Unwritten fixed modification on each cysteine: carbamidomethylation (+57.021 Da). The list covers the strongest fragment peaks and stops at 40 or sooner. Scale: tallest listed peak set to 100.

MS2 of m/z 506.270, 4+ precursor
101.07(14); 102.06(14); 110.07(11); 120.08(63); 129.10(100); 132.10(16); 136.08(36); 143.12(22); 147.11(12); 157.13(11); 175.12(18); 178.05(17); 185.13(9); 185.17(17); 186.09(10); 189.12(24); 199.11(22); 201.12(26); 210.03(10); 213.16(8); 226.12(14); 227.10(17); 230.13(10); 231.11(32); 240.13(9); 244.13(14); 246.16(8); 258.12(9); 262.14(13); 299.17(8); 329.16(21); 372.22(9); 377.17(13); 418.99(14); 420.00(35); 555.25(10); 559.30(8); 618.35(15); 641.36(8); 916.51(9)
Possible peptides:
#1 QFAPEYEKIANILKDKD - 90%
Modifications: none
Molecular formula: C92H144N22O29
Calculated mass: 2021.0470 Da
From protein: Protein disulfide-isomerase A4 (PDIA4, P13667)
Taxon: Homo sapiens
Residues the ladder does not order: Q1-A3, P4-I9, A10-I12, L13-K14, K16-D17
Fragment assignments: a1 (101.07); Imm-E (102.06); Imm-F (120.08); Imm-Y (136.08); y2-H2O (244.13); b2-H2O (258.12); y2 (262.14); int. IAN (299.17); b3-H2O (329.16); int. KDK (372.22); y3 (377.17); b5-H2O (555.25); y14^3+ (559.30); y5 (618.35); y8 (916.51)

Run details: The sample is from Homo sapiens. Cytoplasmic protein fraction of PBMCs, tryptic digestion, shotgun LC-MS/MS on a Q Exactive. Conditions of this sample: material: peripheral blood mononuclear cells; treatment: inflammatory stimulation; extract: cytoplasmic protein fraction; method: Q Exactive, shotgun LC-MS/MS. Tandem mass spectra were obtained by HCD.